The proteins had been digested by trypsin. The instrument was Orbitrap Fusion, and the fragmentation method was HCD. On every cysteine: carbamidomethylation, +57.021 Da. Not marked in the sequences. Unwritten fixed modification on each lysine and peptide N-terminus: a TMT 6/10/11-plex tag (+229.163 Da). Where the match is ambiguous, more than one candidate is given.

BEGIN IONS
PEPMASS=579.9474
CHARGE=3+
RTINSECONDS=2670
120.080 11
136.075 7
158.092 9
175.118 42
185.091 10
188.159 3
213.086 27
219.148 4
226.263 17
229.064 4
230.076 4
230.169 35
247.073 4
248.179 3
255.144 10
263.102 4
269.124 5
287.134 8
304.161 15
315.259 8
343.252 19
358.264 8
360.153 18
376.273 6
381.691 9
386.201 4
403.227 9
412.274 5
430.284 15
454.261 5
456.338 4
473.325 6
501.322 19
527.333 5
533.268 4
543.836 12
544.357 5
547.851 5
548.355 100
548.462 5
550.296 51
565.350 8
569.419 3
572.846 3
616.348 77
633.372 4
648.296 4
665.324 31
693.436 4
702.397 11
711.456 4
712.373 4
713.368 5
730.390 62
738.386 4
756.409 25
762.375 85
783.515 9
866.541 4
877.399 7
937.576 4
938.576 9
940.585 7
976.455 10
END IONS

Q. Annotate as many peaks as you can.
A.
mz,ion
175.118,y1+
304.161,y2+
403.227,y3+
550.296,y4+
665.324,y5+
762.375,y6+
381.691,y6++
877.399,y7+
343.252,b1+
430.284,b2+
501.322,b3+
616.348,b4+
730.390,b5+
976.455,b7+
158.092,y1-NH3+
287.134,y2-NH3+
386.201,y3-NH3+
533.268,y4-NH3+
648.296,y5-NH3+
412.274,b2-H2O+
712.373,b5-H2O+
713.368,b5-NH3+
315.259,a1+
473.325,a3+
702.397,a5+
185.091,int DP-CO
213.086,int DP
230.076,int DN
247.073,int MD
263.102,int DF
360.153,int PDF
120.080,imm F
230.169,whole tag

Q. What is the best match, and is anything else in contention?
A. LSADNMDPDFVER - secure

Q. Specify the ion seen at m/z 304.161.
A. The signal at m/z 304.161 corresponds to y2+, namely the last 2 residues (ER), charge 1+.